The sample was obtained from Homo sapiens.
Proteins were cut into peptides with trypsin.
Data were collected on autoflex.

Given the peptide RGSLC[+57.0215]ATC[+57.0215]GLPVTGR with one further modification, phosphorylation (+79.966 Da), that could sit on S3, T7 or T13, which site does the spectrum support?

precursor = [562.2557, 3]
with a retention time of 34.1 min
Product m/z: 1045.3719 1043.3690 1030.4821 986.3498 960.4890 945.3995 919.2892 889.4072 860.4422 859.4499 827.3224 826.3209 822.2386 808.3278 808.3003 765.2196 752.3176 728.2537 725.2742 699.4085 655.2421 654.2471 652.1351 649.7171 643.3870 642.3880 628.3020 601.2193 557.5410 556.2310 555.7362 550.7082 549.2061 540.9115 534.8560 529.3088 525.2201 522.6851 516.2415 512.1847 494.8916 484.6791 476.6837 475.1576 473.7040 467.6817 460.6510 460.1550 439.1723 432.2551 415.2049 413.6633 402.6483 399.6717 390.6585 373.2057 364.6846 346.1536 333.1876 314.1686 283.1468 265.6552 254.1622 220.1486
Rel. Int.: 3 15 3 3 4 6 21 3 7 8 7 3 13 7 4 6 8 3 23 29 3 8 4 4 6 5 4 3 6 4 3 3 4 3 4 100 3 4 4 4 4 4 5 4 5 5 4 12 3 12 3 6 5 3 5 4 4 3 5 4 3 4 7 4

The assignment to S3 agrees with b5 at 654.2471, b6 at 725.2742 and y9 at 960.4890, while the assignment to T7 does not. The observation of y5 at 529.3088, y7 at 699.4085 and b6 at 725.2742 is consistent with S3 and inconsistent with T13. Result: site S3, RGS[+79.9663]LC[+57.0215]ATC[+57.0215]GLPVTGR.

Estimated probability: 0.99
Ion assignments:
283.1468 b3-H3PO4
333.1876 y3
413.6633 b7(2+)
432.2551 y4
484.6791 b8-H2O(2+)
529.3088 y5
642.3880 y6
654.2471 b5
699.4085 y7
725.2742 b6
808.3003 b7-H2O
826.3209 b7
859.4499 y8
945.3995 b9-H3PO4
960.4890 y9
986.3498 b8
1043.3690 b9